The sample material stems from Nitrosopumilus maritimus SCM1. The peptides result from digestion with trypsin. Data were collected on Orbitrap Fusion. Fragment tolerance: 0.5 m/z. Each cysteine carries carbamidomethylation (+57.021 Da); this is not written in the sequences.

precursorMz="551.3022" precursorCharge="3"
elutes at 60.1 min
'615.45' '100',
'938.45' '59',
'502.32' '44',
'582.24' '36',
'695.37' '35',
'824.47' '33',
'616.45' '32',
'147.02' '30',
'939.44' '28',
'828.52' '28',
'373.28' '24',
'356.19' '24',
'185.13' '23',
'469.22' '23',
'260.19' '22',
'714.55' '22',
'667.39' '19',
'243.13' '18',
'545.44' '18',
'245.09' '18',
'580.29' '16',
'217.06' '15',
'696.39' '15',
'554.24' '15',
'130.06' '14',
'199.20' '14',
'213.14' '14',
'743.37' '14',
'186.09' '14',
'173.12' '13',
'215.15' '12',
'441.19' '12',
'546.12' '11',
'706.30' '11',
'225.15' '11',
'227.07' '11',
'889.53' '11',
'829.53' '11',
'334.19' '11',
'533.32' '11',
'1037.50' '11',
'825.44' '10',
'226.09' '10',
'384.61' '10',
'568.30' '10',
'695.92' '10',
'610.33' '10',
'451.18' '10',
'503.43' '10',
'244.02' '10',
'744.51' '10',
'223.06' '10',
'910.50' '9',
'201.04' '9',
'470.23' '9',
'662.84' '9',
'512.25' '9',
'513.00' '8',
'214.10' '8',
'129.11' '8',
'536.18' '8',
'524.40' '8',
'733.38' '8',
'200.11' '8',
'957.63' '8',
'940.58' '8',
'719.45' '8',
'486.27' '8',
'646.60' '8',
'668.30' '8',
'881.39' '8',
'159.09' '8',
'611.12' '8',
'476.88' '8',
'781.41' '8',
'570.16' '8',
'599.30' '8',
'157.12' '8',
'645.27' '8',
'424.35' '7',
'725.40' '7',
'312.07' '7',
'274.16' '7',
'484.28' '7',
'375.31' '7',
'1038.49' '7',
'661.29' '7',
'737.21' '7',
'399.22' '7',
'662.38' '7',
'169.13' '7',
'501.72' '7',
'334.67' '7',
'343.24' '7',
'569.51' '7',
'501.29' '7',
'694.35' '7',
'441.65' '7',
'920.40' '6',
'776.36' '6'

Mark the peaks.
147.02 (y1 +K); 260.19 (y2 +L); 373.28 (y3 +L); 502.32 (y4 +E); 615.45 (y5 +L); 714.55 (y6 +V); 828.52 (y7 +N); 957.63 (y8 +E); 536.18 (y9^2 +I); 245.09 (b2 +DE); 469.22 (b4 +SH); 582.24 (b5 +L); 695.37 (b6 +I); 824.47 (b7 +E); 938.45 (b8 +N); 1037.50 (b9 +V); 129.11 (y1-H2O); 130.06 (y1-NH3); 484.28 (y4-H2O); 227.07 (b2-H2O); 451.18 (b4-H2O); 920.40 (b8-H2O); 217.06 (a2); 554.24 (a5); 667.39 (a6); 441.19 (a4 or y11^3); 545.44 (parent-H2O^3); 470.23 (b4+i); 503.43 (y4+i); 616.45 (y5+i); 825.44 (b7+i); 829.53 (y7+i); 939.44 (b8+i); 1038.49 (b9+i)

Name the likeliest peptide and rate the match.
DESHLIENVLELLK
Confidence in the match: 0.99

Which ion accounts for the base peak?
m/z 615.45 is assigned as y5, that is, the last 5 residues (LELLK), charge 1+.